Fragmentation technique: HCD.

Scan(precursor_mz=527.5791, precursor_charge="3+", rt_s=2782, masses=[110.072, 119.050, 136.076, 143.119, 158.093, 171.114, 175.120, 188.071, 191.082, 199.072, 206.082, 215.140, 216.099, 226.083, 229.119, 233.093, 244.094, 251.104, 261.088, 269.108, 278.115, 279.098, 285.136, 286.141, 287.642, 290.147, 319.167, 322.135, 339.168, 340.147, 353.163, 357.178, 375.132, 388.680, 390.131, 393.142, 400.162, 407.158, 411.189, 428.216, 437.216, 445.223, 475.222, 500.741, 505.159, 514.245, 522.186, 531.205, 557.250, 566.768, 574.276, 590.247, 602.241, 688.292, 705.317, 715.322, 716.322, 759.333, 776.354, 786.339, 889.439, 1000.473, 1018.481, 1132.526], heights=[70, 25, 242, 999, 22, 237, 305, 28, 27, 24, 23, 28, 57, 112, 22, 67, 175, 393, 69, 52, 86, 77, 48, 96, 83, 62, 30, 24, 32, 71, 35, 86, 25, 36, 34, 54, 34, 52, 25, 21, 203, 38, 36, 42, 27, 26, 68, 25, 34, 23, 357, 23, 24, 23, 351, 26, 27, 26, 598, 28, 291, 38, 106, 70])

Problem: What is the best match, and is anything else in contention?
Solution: GLDYNELAMHFDR, probability 99%

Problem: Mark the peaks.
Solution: 110.072 [imm H]; 136.076 [imm Y]; 143.119 [a2]; 158.093 [y1-NH3]; 171.114 [b2]; 175.120 [y1]; 216.099 [internal-NE-CO]; 226.083 [internal-NE-H2O]; 229.119 [internal-LD]; 244.094 [internal-NE]; 251.104 [internal-DY-CO]; 269.108 [internal-MH]; 278.115 [internal-YN]; 279.098 [internal-DY]; 285.136 [internal-HF]; 286.141 [b3]; 287.642 [y4^2]; 290.147 [y2]; 339.168 [internal-NEL-H2O]; 340.147 [internal-AMH]; 353.163 [y5^2]; 357.178 [internal-NEL]; 388.680 [y6^2]; 393.142 [internal-DYN]; 400.162 [internal-HFD]; 407.158 [internal-YNE]; 428.216 [internal-NELA]; 437.216 [y3]; 445.223 [y7^2]; 500.741 [y8-H2O^2]; 522.186 [internal-DYNE]; 531.205 [internal-MHFD]; 557.250 [y4-NH3]; 566.768 [y9^2]; 574.276 [y4]; 688.292 [y5-NH3]; 705.317 [y5]; 759.333 [y6-NH3]; 776.354 [y6]; 889.439 [y7]; 1000.473 [y8-H2O]; 1018.481 [y8]; 1132.526 [y9]

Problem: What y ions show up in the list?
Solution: y1, y2, y3, y4, y5, y6, y7, y8 and y9.

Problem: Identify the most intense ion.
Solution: The peak at m/z 143.119 is assigned to a2, which represents the first 2 residues (GL), charge 1+, minus CO.

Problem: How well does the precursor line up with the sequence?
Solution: m/z calculated: 527.5769. Resulting error: +4.1 ppm.